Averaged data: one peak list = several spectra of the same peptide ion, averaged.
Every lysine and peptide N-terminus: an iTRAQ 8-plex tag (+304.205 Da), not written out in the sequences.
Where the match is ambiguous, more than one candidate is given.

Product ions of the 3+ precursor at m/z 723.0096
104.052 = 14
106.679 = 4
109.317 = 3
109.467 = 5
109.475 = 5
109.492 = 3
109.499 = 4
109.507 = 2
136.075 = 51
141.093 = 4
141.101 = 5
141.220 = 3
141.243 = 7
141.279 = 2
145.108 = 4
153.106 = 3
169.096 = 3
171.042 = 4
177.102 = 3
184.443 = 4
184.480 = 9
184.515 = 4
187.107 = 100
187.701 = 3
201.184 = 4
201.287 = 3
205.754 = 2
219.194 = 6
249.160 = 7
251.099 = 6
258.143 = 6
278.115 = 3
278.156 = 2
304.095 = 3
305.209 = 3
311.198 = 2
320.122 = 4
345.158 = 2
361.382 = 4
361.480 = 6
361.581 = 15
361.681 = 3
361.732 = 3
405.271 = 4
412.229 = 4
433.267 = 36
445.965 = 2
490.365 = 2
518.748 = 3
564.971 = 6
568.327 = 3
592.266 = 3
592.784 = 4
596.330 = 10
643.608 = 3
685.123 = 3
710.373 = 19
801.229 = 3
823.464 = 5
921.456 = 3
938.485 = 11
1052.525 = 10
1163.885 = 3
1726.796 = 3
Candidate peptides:
1. QYNLDNMMDGFYIAPA	0.99
Elemental formula: C90[13C]7H143N22[15N]O29S2
Monoisotopic mass: 2166.0069 Da
Cleavages seen: 8 of 15
From protein: Ribulose bisphosphate carboxylase/oxygenase activase, chloroplastic (RCA, P10896)
Position in protein: 121-136
Order not fixed by the main ion series: M7-I13, P15-A16
Peak labels:
- 187.11: y2
- 258.14: y3
- 433.27: b1
- 596.33: b2
- 710.37: b3
- 823.46: b4
- 938.49: b5
- 1052.53: b6
- 169.10: y2-H2O
- 921.46: b5-NH3
- 405.27: a1
- 278.12: YN internal
- 304.10: MDG internal
- 320.12: DGF internal
- 104.05: imm(M)
- 136.08: imm(Y)
- 305.21: tag ion

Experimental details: The sample is from Arabidopsis thaliana. MS2 fragmentation method: HCD.